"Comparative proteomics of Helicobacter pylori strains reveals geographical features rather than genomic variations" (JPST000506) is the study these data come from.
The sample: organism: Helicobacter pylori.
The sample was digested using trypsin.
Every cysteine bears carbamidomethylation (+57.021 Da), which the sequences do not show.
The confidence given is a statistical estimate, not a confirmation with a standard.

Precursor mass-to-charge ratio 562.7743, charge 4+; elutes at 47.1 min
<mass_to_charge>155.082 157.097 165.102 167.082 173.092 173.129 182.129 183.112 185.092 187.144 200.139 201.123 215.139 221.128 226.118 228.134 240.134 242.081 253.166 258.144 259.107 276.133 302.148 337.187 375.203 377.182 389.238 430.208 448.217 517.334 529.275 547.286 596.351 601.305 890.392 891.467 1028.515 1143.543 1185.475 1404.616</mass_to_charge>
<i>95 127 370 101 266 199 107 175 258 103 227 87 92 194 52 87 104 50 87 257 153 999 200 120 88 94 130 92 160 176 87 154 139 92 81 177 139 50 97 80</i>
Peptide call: ATFQVPSITCN[+0.9840]HCVDKIEK
Confidence in the match: high, 98%
Modified residues: deamidation on N11
Molecular formula: C96H154N26O32S2
Theoretical neutral mass: 2247.0664 Da
Precursor mass error: +0.8 ppm
Share of listed intensity explained: 33%
Order taken from the database: A1-T2, F3-Q4, P6-I8, T9-C10, H12-D15, I17-K19
Matched peaks: b2 at 173.09, y2-H2O at 258.14, b3-H2O at 302.15, y4 at 517.33, b4 at 448.22, b5 at 547.29, y8 at 1028.52, y3 at 389.24, b2-H2O at 155.08, TFQ internal at 377.18, b4-H2O at 430.21, FQV internal at 375.20, b5-H2O at 529.28, y11 at 1404.62, y9 at 1143.54